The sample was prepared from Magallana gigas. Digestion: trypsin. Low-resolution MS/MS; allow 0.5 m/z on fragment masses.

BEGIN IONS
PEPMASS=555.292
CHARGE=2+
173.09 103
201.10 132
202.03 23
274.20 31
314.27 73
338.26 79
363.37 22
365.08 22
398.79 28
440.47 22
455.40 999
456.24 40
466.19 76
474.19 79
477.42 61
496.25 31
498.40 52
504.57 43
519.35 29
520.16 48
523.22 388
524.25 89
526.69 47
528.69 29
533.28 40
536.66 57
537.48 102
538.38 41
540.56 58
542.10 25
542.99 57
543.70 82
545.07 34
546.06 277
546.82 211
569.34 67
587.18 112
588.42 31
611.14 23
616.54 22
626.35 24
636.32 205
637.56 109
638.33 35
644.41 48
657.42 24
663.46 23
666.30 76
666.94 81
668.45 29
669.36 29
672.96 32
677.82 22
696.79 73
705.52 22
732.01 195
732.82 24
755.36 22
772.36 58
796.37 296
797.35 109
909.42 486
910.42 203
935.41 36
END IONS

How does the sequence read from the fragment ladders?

The precursor appears at m/z 555.292 with charge 2+; its neutral mass is 1108.569 Da.

y ions, from the C-terminus, starting at water plus a proton (19.018):
y2 338.26: +319.24 = a gap consistent with R + Y
y3 466.19: +127.93 = K/Q
y4 523.22: +57.03 = G
y5 636.32: +113.10 = L/I
y6 796.37: +160.05 = C(+57.02)
y7 909.42: +113.05 = L/I
Remaining mass between the last y ion and MH+: 200.16 = a gap consistent with A + E, or L/I + S, or T + V

In the b series, reading runs from the N-terminus and begins at a proton (1.007):
b2 201.10: +200.09 = a gap consistent with A + E, or L/I + S, or T + V
b3 314.27: +113.17 = L/I
b4 474.19: +159.92 = C(+57.02)
b5 587.18: +112.99 = L/I
b6 644.41: +57.23 = G
b7 772.36: +127.95 = K/Q
b8 935.41: +163.05 = Y
End of the b ladder to MH+ - H2O: 156.16 = R

Partial sequence: [gap 200.09]LC[Carbamidomethyl]LG(K/Q)YR. I and L are not distinguished.

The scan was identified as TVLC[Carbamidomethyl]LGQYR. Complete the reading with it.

- TV: calculated 200.116, observed 200.09
Calculated mass 1108.570 Da; observed 1108.569 Da.

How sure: high, 99%
Identified fragments: 338.26: y2 | 466.19: y3 | 523.22: y4 | 636.32: y5 | 796.37: y6 | 909.42: y7 | 455.40: y7^2 | 201.10: b2 | 314.27: b3 | 474.19: b4 | 587.18: b5 | 644.41: b6 | 772.36: b7 | 935.41: b8 | 569.34: b5-H2O | 626.35: b6-H2O | 755.36: b7-NH3 | 173.09: a2 | 546.06: p-H2O^2 | 524.25: y4 M+1 | 797.35: y6 M+1 | 910.42: y7 M+1